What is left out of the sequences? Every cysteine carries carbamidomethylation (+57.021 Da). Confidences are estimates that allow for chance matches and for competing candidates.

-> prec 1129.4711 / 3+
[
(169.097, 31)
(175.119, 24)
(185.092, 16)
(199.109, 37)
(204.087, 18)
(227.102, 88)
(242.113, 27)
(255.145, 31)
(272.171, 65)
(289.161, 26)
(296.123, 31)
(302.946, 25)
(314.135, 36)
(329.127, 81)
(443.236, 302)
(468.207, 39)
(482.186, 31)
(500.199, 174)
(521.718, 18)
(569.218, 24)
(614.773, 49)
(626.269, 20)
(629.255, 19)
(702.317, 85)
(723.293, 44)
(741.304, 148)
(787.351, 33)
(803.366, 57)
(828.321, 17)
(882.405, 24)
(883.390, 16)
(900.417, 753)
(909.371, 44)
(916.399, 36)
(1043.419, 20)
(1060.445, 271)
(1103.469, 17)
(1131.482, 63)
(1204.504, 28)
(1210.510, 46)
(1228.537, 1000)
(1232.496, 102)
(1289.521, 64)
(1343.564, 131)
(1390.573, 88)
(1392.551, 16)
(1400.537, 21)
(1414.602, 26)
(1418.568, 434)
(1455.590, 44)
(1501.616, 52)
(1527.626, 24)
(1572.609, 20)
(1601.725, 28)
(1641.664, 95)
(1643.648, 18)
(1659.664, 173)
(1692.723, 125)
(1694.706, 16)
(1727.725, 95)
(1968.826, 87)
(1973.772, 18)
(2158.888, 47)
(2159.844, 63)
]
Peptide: ADGSGDEAAERTEEPGSPESADPACPTSGDGNPR
Estimated probability: 0.90
Theoretical neutral mass: 3385.3873 Da | Error: +1.2 ppm | Intensity explained: 80% | Bond coverage: 15 of 33 | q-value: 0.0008 | Species: Cricetulus griseus | Neutral mass: 3385.391 Da
Fragment matches:
169.097 int(PA)
175.119 y1
185.092 int(SP)
199.109 int(PT)
227.102 int(EP)
242.113 int(PGS)
255.145 y2-17
272.171 y2
296.123 int(SPE-18)
314.135 int(SPE)
329.127 int(PAC)
443.236 y4
468.207 int(PGSPE)
500.199 int(PESAD)
521.718 y10-18^2
614.773 y12^2
702.317 y7
803.366 y8
882.405 y9-18
883.390 y9-17
900.417 y9
1043.419 y10-17
1060.445 y10
1131.482 y11
1228.537 y12
1289.521 b13
1343.564 y13
1390.573 a14
1414.602 y14
1418.568 b14
1501.616 y15
1641.664 b17-18
1659.664 b17
1727.725 y17
1968.826 y20

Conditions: Origin (species): Cricetulus griseus. Sample details: strain: CHO cells; material: cells; extract: membrane fraction. The protease here was trypsin. Tandem mass spectra were obtained on Q Exactive HF. Fragment m/z values are singly charged equivalents where a charge could be assigned, and as recorded otherwise.